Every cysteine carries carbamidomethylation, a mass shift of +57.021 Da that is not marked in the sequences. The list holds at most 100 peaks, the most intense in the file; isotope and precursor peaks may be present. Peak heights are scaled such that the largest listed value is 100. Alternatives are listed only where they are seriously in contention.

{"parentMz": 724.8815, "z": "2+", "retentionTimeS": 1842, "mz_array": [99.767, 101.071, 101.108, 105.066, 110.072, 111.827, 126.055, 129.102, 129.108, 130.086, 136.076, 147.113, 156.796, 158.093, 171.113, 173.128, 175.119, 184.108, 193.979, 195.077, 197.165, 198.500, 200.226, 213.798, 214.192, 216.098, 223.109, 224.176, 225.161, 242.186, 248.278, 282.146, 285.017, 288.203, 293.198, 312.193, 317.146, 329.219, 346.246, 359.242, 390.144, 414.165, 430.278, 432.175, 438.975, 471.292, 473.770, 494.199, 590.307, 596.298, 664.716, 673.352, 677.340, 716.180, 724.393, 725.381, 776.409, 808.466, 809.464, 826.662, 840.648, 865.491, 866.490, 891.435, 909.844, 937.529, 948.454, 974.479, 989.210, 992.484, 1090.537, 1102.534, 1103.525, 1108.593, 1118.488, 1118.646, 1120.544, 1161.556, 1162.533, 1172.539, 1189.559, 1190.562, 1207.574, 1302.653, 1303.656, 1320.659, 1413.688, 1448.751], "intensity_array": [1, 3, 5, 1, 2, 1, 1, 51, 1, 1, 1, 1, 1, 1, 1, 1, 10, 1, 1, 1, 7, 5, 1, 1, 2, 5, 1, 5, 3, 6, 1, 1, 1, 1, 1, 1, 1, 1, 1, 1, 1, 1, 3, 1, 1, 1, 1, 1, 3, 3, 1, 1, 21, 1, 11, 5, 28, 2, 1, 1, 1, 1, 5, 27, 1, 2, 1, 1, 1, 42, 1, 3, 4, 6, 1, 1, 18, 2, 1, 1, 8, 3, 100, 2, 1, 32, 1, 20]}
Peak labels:
y1: 175.119
y2: 288.203
y3: 359.242
y4: 430.278
y5: 590.307
y6: 677.340
y7: 776.409
y8: 891.435
y9: 992.484
y10: 1120.544
y11: 1207.574
y12: 1320.659
b2: 242.186
b3: 329.219
b6: 673.352
b11: 1161.556
y1-NH3: 158.093
y9-H2O: 974.479
y10-H2O: 1102.534
y10-NH3: 1103.525
y11-H2O: 1189.559
y12-H2O: 1302.653
b2-H2O: 224.176
b2-NH3: 225.161
b3-NH3: 312.193
a1: 101.108
a2: 214.192
parent: 1448.751
int(SQ): 216.098
int(SQT): 317.146
int(SCAA): 390.144
int(SQTD): 432.175
imm. Q: 101.071
y11-H2O isotope: 1190.562
y12-H2O isotope: 1303.656
Possible sequences:
1. KLSQTDVSCAALR - very strong, 99%
PTMs: only the fixed ones | Formula: C59H105N19O21S | Monoisotopic mass: 1447.7453 Da | Mass error: +2.2 ppm | Share of listed intensity explained: 73% | Bonds covered: 12 of 12 | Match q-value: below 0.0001 | Source protein: 16 kDa calcium-binding protein (A0A5K4F4R6)

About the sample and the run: The analysed material came from Schistosoma mansoni. Sample details: material: esophageal fragment; time: adult, 45 days after mouse infection. The proteins underwent trypsin digestion.